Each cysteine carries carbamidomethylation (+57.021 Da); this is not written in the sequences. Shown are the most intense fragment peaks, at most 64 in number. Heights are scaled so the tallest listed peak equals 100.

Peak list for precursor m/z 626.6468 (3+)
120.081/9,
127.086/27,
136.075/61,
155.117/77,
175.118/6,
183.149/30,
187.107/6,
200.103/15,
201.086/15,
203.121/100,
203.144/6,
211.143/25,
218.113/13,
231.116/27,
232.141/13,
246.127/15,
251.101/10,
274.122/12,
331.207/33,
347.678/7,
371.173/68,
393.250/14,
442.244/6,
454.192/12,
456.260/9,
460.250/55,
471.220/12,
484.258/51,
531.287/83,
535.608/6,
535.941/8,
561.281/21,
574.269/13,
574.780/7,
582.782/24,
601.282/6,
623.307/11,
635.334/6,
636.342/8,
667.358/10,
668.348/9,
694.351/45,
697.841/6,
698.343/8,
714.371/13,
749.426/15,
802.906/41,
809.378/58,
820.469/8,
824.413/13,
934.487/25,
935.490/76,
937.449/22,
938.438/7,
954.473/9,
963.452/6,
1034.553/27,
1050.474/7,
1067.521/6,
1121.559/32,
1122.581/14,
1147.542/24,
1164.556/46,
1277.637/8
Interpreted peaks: 175.118 y1, 232.141 y2, 331.207 y3, 460.250 y4, 531.287 y5, 694.351 y6, 347.678 y6++, 809.378 y7, 1067.521 y9, 1164.556 y10, 582.782 y10++, 1277.637 y11, 824.413 y14++, 231.116 b2, 601.282 b5, 714.371 b6, 442.244 y4-H2O, 963.452 y8-NH3, 1050.474 y9-NH3, 1147.542 y10-NH3, 574.269 y10-NH3++, 203.121 a2, 183.149 int(PI-CO), 201.086 int(AE), 211.143 int(PI), 246.127 int(IC-CO), 274.122 int(IC), 371.173 int(PIC), 471.220 int(PSK[+43.0058]D), 484.258 int(PICL), 136.075 Imm-Y
Leading candidate: VMPICLPSK[+43.0058]DYAEVGR (prob. 90%)
Molecular formula: C81H132N22O25S2
Theoretical neutral mass: 1876.9175 Da
Backbone bonds with an ion: 11 of 15
From protein: Haptoglobin (HP, P00738)
Organism: Homo sapiens
Neutral mass: 1876.919 Da
Order not fixed by the main ion series: V1-M2, P3-C5, S8-K9

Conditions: The sample was prepared from Homo sapiens. Sample details: material: colon biopsy tissue; clinical group: severe ulcerative colitis; treatment: none (no infliximab history). Cleavage enzyme: trypsin. Run on Orbitrap Exploris 480, fragmented with HCD.